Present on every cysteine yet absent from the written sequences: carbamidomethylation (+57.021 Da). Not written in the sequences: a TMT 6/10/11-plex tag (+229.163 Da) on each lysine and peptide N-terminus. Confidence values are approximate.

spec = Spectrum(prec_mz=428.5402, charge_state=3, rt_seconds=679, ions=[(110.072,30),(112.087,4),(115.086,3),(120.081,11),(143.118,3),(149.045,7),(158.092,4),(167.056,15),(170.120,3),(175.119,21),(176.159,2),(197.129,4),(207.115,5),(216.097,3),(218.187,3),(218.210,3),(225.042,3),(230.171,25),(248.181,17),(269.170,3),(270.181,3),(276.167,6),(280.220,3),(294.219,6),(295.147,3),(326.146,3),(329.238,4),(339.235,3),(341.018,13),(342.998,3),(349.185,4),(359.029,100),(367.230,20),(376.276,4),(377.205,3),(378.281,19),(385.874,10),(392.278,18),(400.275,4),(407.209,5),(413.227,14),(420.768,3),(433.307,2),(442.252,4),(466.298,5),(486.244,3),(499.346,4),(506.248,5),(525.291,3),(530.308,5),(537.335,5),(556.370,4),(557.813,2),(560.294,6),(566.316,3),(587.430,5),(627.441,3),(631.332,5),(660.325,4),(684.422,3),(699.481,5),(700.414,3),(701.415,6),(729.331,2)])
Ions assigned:
y_1 +R: 175.119
y_2 +T: 276.167
y_3 +H: 413.227
y_3^2+: 207.115
y_4 +F: 560.294
y_5 +A: 631.332
b_1 +M[+15.9949]: 377.205
b_2 +E: 506.248
y_1-NH3: 158.092
b_2-CH4SO: 442.252
b_4-CH4SO: 660.325
precursor-CH4SO^3+: 407.209
immonium H: 110.072
immonium R-NH3: 112.087
immonium F: 120.081
intact tag: 230.171
Ranked matches:
  M[+15.9949]EM[+15.9949]AFHTR (prob. 99%)
Modifications: oxidation on M1 and oxidation on M3
Monoisotopic mass: 1282.6001 Da
Precursor mass error: -1.0 ppm
Matched intensity: 30%
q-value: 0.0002
Source protein: Neurolysin, mitochondrial (Nln, P42676)
Protein positions: 264-271
Species: Rattus norvegicus
Observed mass: 1282.599 Da
Order taken from the database: none
Likely also present: HVAVTNMNEHSSR, 4+, precursor 428.47. Ions: y_3 349.185, b_2 466.298, y_4 486.244, b_3 537.335, y_6 729.331

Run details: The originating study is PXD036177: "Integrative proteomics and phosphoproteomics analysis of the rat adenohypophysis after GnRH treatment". Organism of origin: Rattus norvegicus. Sample details: material: adenohypophysis; multiplexed conditions: negative control and GnRH (gonadorelin) treated. The proteins were cleaved with trypsin. The instrument in this experiment was Q Exactive HF; ions were fragmented by HCD.